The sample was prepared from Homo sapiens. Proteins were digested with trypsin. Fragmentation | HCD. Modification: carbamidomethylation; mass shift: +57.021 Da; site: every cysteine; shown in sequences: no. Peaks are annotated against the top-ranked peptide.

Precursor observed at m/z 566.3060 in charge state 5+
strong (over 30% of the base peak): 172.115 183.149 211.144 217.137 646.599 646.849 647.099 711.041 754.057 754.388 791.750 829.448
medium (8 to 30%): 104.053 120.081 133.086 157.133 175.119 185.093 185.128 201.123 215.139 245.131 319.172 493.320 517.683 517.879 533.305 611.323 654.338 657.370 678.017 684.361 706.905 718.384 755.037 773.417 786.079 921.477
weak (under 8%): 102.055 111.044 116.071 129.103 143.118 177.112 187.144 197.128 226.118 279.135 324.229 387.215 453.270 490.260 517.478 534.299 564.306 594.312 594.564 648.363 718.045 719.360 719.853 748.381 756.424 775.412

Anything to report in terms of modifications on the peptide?
No, none.

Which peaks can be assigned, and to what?
791.750 = y21^3, 217.137 = a2, 754.388 = y20^3 isotope, 754.057 = y20^3, 829.448 = y22^3, 711.041 = y19^3, 319.172 = y3, 678.017 = y18^3, 104.053 = Imm-M, 245.131 = b2, 533.305 = y5, 611.323 = y16^3, 517.683 = y23^5 isotope, 654.338 = y17^3, 517.879 = y23^5 2nd isotope, 175.119 = y1, 102.055 = Imm-E, 453.270 = int. PLLE, 324.229 = int. LPL, 517.478 = y23^5, 719.360 = y7

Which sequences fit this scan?
1) MLPLLEVAEKEREALRTEADTISGR | 99%